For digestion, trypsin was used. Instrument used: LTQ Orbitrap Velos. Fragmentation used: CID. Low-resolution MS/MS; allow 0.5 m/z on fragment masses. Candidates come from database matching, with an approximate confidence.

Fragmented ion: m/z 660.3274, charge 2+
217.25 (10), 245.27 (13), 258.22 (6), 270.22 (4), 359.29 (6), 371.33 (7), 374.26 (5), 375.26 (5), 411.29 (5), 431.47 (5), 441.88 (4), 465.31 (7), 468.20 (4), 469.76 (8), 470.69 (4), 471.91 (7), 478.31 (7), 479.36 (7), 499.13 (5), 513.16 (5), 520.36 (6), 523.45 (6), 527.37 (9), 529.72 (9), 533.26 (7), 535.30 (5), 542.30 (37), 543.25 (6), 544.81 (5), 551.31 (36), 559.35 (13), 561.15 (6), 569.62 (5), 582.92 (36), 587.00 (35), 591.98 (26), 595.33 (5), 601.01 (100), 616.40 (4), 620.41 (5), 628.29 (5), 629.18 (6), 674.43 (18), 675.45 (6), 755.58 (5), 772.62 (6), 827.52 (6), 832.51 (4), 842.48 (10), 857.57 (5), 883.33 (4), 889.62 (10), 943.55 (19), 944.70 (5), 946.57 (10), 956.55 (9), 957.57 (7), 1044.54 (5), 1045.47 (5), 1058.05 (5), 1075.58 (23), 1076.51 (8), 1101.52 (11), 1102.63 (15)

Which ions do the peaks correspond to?
a2+ (217.25), b2+ (245.27), y3-H2O+ (258.22), y4-H2O+ (359.29), b3+ (374.26), y5+ (478.31), b5-NH3+ (542.30), b5-NH3+ isotope (543.25), b11++ (551.31), b5+ (559.35), b12-H2O++ (591.98), b12++ (601.01), b6+ (674.43), b6+ isotope (675.45), b8+ (842.48), y9+ (889.62), b9+ (943.55), b9+ isotope (944.70), y10+ (946.57), b10+ (1044.54), y11+ (1075.58), y11+ isotope (1076.51), b11+ (1101.52)

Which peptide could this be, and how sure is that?
LMEGKDPATTGVT 0.99

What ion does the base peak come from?
m/z 601.01 is labelled b12++, which refers to the first 12 residues (LMEGKDPATTGV), charge 2+.

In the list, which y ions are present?
y5, y9, y10 and y11.

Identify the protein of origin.
Tubulin polymerization promoting protein family member 2 (TPPP2, A0A8D0QLY7), residues 97 to 109.

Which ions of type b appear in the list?
b2, b3, b5, b6, b8, b9, b10, b11 and b12.